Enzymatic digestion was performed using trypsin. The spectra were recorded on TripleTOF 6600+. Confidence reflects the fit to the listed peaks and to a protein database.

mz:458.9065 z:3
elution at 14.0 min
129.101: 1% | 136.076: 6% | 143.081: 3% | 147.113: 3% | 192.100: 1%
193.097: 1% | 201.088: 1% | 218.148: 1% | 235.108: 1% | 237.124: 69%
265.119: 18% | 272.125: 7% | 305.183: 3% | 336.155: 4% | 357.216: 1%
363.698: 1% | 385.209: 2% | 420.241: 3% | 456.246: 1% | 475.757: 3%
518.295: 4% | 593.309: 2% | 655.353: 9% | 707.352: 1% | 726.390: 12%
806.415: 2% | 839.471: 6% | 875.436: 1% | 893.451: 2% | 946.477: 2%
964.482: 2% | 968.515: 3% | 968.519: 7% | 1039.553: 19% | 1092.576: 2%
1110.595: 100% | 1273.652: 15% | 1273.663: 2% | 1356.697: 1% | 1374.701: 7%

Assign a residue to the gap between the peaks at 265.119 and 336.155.
That is a gap of 71.036, so it matches alanine (A) (residue mass 71.037).

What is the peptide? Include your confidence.
TYAAEIAHNVSAK
Estimated confidence: very strong
Runners-up: none

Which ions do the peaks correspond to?
y_1-H2O = 129.10; imm Y = 136.08; internal AA = 143.08; y_1 = 147.11; internal AE = 201.09; y_2 = 218.15; internal YA = 235.11; a_2 = 237.12; b_2 = 265.12; internal AAE = 272.13; y_3 = 305.18; b_3 = 336.16; y_7++ = 363.70; internal AAEI = 385.21; y_8++ = 420.24; y_9-H2O++ = 475.76; y_5 = 518.30; y_6 = 655.35; y_7 = 726.39; y_8 = 839.47; y_9 = 968.52; y_10 = 1039.55; y_11-H2O = 1092.58; y_11 = 1110.60; y_12 = 1273.65; precursor = 1374.70

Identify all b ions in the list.
b2 and b3.

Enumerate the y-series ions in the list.
y1, y2, y3, y5, y6, y7, y8, y9, y10, y11 and y12.

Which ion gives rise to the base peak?
m/z 1110.595: y_11, the last 11 residues (AAEIAHNVSAK), charge 1+.

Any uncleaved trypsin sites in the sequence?
No.